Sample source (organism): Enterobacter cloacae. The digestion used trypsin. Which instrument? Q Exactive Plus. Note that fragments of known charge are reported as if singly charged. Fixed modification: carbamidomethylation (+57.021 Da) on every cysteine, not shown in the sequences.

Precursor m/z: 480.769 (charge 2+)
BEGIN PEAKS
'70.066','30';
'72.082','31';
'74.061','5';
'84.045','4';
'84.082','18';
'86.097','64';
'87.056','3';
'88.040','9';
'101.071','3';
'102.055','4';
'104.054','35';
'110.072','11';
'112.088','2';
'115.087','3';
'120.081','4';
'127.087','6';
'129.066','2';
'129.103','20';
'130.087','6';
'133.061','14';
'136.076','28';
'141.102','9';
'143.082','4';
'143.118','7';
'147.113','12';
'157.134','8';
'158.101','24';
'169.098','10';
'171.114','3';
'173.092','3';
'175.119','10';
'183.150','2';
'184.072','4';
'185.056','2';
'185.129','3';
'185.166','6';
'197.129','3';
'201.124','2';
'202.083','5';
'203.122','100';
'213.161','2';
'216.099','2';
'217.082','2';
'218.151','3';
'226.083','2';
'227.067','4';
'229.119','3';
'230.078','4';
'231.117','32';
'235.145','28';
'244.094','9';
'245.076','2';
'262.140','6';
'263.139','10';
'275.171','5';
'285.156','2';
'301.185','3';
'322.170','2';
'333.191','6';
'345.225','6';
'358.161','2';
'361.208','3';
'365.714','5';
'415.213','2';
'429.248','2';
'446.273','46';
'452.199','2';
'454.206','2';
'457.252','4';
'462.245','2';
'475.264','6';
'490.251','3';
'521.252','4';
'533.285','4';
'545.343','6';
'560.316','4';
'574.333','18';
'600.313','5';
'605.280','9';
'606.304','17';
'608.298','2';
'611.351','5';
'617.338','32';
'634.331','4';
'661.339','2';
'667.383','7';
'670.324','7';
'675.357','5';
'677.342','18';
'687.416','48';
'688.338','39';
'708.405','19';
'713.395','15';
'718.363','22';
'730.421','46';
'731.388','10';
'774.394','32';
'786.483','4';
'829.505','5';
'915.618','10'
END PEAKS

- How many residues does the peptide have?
  Length: 9 residues.

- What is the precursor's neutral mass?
  Take the m/z, subtract 1.00728, multiply what remains by 2, and you get 959.523 Da.

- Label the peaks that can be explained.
  147.11: y1 +K; 218.15: y2 +A; 275.17: y3 +G; 446.27: y4 +K[Carbamyl]; 560.32: y5 +N; 617.34: y6 +G; 730.42: y7 +I; 365.71: y7^2; 231.12: b2 +MV; 129.10: y1-H2O; 130.09: y1-NH3; 201.12: y2-NH3; 429.25: y4-NH3; 600.31: y6-NH3; 713.40: y7-NH3; 203.12: a2; 285.16: internal IGN; 72.08: immonium V; 84.08: immonium K-NH3; 86.10: immonium L/I; 87.06: immonium N; 104.05: immonium M

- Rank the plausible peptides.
  1) MVIGNK[Carbamyl]GAK, probable, 90%

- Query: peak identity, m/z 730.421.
  m/z 730.421 is y7: the last 7 residues (IGNKGAK), charge 1+.

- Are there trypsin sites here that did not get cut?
  None.

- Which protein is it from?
  GTPase Era (era, A0ABD0BWJ8), residues 245 to 253 (other genes whose proteins hold it: 1).

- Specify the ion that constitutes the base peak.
  The m/z 203.122 peak is a2, meaning the first 2 residues (MV), charge 1+, minus CO.